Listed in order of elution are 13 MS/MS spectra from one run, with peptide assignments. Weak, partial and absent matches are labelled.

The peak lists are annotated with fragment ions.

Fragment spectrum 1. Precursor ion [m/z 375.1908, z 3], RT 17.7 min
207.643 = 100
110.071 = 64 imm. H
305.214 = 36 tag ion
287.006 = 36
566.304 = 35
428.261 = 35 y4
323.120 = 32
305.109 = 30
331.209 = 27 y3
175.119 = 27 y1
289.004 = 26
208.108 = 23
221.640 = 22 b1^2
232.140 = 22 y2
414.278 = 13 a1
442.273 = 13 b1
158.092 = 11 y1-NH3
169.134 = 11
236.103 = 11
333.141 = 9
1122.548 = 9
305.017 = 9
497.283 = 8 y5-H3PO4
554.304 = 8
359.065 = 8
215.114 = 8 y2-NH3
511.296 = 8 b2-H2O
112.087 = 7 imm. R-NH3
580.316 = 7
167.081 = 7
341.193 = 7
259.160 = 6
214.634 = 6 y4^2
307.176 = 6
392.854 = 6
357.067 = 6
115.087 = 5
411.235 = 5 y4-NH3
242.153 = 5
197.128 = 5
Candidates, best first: {"[+304.2071]-HSS[+79.9663]PVGR": 0.85, "[+304.2071]-HS[+79.9663]SPVGR": 0.15}

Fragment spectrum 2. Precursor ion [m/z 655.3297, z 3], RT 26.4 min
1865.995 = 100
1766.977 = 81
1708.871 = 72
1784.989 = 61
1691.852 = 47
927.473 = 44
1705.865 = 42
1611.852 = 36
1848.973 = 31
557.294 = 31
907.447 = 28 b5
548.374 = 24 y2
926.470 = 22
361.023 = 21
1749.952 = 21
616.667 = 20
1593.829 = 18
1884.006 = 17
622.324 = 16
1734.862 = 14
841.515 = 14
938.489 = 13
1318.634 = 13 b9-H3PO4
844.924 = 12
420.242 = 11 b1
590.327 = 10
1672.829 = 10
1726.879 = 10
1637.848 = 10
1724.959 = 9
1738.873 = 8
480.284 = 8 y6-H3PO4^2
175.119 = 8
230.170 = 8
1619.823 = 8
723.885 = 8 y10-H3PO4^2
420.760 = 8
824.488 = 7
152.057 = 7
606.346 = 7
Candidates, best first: {"[+304.2071]-DSREN[+0.9840]GERS[+79.9663]PK[+304.2071]": 0.45}

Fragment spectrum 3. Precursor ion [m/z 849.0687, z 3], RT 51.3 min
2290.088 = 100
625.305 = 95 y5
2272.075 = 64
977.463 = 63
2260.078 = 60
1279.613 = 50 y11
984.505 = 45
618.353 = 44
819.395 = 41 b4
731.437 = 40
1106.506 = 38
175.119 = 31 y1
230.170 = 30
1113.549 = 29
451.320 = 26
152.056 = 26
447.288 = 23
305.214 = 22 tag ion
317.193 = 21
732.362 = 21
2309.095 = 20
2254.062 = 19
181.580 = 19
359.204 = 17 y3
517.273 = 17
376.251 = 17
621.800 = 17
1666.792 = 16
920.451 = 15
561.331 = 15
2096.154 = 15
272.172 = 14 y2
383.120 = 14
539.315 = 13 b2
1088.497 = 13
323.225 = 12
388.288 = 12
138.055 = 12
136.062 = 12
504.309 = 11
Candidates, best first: {"[+304.2071]-SFIS[+79.9663]SSPSSPSRAQDHESPR picked at isotope +2": 0.30, "[+304.2071]-SFISS[+79.9663]SPSSPSRAQDHESPR picked at isotope +2": 0.25, "[+304.2071]-S[+79.9663]FISSSPSSPSRAQDHESPR picked at isotope +2": 0.20, "[+304.2071]-SFISSSPSS[+79.9663]PSRAQDHESPR picked at isotope +2": 0.10}

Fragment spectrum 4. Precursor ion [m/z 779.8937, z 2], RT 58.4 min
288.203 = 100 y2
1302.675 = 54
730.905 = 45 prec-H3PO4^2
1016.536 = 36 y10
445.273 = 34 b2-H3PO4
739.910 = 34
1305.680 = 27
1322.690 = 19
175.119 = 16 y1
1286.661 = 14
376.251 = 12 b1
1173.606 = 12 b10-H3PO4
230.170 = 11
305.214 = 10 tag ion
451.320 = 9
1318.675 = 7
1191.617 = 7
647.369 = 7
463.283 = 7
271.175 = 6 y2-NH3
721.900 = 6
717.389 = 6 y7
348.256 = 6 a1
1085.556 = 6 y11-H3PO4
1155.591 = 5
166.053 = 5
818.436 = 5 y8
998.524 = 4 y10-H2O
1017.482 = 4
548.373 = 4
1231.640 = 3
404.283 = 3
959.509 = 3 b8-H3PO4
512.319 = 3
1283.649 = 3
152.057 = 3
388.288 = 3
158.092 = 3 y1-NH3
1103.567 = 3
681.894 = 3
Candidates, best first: {"[+304.2071]-AS[+79.9663]PTTGSAVDIR": 0.95}
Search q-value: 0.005
Specificity: one end was not made by the enzyme

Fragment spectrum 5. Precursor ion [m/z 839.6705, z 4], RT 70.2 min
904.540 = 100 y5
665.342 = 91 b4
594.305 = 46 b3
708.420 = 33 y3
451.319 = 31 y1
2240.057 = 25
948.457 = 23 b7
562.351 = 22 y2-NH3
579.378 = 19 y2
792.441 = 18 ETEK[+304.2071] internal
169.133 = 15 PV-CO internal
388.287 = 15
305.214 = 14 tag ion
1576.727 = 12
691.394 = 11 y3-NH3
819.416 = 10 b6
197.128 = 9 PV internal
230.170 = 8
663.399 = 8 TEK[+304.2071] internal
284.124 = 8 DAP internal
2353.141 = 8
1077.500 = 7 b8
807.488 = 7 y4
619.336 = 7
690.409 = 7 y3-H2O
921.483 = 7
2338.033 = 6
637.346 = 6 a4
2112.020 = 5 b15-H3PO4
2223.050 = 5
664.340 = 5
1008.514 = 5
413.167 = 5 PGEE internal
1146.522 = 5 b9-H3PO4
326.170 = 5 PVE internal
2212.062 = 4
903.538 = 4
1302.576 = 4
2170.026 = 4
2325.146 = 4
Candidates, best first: {"[+304.2071]-SSDAPGEES[+79.9663]SSETEK[+304.2071]EIPVEQK[+304.2071]": 0.35, "[+304.2071]-SSDAPGEESSS[+79.9663]ETEK[+304.2071]EIPVEQK[+304.2071]": 0.30, "[+304.2071]-SSDAPGEESS[+79.9663]SETEK[+304.2071]EIPVEQK[+304.2071]": 0.20, "[+304.2071]-SSDAPGEESSSET[+79.9663]EK[+304.2071]EIPVEQK[+304.2071]": 0.15}

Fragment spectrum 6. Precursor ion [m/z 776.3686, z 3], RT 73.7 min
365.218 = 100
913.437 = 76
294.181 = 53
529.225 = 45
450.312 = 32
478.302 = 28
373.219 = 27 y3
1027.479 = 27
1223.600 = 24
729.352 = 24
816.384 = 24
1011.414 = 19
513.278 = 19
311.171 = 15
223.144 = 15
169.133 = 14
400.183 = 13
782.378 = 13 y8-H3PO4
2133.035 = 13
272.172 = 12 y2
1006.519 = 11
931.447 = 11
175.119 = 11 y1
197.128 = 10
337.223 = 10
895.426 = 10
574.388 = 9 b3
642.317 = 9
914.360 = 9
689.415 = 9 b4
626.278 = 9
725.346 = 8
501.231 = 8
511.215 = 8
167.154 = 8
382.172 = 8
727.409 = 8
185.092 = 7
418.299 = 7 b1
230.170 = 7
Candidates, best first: {"[+304.2071]-LGVDQDGTAN[+0.9840]GLPS[+79.9663]GEGTPR picked at isotope +1": 0.70, "[+304.2071]-LGVDQ[+0.9840]DGTANGLPS[+79.9663]GEGTPR picked at isotope +1": 0.05}

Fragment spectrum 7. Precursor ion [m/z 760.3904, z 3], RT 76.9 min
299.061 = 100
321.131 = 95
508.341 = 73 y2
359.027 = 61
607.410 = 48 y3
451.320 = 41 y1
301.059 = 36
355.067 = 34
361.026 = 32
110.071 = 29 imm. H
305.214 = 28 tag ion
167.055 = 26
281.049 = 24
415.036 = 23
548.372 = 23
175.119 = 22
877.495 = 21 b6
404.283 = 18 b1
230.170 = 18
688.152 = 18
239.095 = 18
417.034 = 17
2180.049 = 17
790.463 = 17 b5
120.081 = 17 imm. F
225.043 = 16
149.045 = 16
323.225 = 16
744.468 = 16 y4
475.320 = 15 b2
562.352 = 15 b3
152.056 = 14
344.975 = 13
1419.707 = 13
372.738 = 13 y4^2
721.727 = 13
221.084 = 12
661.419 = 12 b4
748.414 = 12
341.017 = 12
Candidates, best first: {"[+304.2071]-VASVESSS[+79.9663]GEAFHVGK[+304.2071]": 0.55, "[+304.2071]-VASVESS[+79.9663]SGEAFHVGK[+304.2071]": 0.40}

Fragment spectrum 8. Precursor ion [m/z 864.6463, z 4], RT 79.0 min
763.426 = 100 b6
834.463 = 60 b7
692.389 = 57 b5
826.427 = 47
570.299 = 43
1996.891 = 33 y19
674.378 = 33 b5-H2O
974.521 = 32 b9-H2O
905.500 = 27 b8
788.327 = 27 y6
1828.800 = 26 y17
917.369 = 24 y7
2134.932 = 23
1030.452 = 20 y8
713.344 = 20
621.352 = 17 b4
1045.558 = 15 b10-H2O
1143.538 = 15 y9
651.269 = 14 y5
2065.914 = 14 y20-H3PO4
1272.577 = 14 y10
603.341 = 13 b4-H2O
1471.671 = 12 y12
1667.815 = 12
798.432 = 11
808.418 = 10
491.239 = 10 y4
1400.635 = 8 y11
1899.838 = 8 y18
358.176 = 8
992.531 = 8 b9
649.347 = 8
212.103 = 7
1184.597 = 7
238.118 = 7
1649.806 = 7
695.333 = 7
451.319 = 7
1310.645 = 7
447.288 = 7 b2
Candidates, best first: {"[+304.2071]-AASSAAAASAAASS[+79.9663]PAGGGGEAQELLEHC[+57.0215]GVC[+57.0215]R": 0.85, "[+304.2071]-AASSAAAASAAAS[+79.9663]SPAGGGGEAQELLEHC[+57.0215]GVC[+57.0215]R": 0.15}
Specificity: one end was not made by the enzyme

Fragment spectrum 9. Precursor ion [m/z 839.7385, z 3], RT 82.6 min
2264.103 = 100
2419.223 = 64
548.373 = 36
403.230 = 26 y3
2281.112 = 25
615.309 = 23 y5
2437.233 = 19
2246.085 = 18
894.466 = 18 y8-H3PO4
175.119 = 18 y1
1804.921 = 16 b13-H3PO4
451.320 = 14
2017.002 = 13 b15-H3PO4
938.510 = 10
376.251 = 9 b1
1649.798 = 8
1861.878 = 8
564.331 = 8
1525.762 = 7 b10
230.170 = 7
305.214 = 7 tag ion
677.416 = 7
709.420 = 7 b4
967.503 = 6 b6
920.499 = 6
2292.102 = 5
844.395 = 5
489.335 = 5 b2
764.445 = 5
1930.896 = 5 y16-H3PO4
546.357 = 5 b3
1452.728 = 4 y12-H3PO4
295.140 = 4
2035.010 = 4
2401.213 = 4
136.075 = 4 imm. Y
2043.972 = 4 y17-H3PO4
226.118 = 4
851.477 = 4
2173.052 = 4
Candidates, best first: {"[+304.2071]-AIGYEEC[+57.0215]IERPLS[+79.9663]PDVER": 0.99}
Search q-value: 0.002
Specificity: one end was not made by the enzyme

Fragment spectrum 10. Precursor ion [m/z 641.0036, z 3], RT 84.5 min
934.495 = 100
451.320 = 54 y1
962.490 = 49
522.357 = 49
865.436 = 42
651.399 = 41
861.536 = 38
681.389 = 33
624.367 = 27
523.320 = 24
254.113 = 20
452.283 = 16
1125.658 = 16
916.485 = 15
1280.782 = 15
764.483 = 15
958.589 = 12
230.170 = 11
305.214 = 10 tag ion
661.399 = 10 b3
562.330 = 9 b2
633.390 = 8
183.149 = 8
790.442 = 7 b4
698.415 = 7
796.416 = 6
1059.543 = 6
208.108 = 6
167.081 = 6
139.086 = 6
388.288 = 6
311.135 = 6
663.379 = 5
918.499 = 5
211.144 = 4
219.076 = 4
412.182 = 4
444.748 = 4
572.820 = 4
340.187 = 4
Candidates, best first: {"[+304.2071]-AWVEQ[+0.9840]EGVS[+79.9663]VK[+304.2071]": 0.25, "[+304.2071]-AWVEQEGVS[+79.9663]VK[+304.2071] picked at isotope +1": 0.15}

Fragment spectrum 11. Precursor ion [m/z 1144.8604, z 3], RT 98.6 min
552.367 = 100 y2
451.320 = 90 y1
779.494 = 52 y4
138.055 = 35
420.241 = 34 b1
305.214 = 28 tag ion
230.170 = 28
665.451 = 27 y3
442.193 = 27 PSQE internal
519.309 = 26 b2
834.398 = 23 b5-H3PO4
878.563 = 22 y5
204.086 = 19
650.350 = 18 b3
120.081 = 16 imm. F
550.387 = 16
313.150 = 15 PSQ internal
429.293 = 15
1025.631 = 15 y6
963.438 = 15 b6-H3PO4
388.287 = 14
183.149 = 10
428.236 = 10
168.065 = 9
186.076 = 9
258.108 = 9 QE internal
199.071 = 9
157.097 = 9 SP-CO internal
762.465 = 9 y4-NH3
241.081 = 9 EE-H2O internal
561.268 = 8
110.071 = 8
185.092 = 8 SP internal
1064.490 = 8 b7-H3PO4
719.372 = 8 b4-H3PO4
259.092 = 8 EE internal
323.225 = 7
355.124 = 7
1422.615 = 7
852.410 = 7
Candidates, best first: {"[+304.2071]-DVMS[+79.9663]DETNNEETESPSQEFVNITK[+304.2071] picked at isotope +1": 0.40, "[+304.2071]-DVMSDETNNEETES[+79.9663]PSQEFVNITK[+304.2071] picked at isotope +1": 0.25, "[+304.2071]-DVMSDET[+79.9663]NNEETESPSQEFVNITK[+304.2071] picked at isotope +1": 0.15, "[+304.2071]-DVMSDETNNEETESPS[+79.9663]QEFVNITK[+304.2071] picked at isotope +1": 0.05}

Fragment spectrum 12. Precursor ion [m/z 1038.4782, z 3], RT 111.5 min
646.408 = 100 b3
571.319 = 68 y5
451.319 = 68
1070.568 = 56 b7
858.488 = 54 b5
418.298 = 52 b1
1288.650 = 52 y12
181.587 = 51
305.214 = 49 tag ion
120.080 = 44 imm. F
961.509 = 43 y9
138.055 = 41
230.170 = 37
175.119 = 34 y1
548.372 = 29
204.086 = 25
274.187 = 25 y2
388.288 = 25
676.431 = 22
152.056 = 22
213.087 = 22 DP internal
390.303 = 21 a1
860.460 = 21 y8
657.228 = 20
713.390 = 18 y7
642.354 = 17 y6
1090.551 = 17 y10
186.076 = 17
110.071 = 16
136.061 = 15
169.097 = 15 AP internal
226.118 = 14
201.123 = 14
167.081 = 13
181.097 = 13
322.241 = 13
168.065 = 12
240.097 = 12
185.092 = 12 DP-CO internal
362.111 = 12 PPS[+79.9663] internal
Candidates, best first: {"[+304.2071]-ILDPDPDPPS[+79.9663]PES[+79.9663]PTETFAAPAEVR picked at isotope +1": 0.98}
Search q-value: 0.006

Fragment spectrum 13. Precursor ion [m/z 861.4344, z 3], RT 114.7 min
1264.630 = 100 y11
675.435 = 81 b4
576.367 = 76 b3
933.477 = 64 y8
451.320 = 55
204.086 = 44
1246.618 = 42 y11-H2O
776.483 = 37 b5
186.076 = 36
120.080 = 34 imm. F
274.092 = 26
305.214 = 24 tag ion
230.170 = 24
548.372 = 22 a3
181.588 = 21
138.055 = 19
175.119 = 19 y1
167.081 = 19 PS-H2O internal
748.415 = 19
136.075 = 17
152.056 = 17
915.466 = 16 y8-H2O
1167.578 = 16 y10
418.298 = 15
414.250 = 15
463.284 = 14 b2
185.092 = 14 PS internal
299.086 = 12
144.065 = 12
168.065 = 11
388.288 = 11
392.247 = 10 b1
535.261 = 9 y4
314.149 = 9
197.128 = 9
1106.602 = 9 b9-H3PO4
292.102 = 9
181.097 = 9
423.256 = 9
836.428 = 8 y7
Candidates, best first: {"[+304.2071]-SALVTS[+79.9663]SSSLPSFPSTLSWSR picked at isotope +1": 0.70, "[+304.2071]-SALVTSS[+79.9663]SSLPSFPSTLSWSR picked at isotope +1": 0.10, "[+304.2071]-SALVTSSSS[+79.9663]LPSFPSTLSWSR picked at isotope +1": 0.05, "[+304.2071]-SALVTSSS[+79.9663]SLPSFPSTLSWSR picked at isotope +1": 0.05}

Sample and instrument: Sample origin: Mus musculus. Protease: trypsin. The peptides were measured on Orbitrap Fusion Lumos.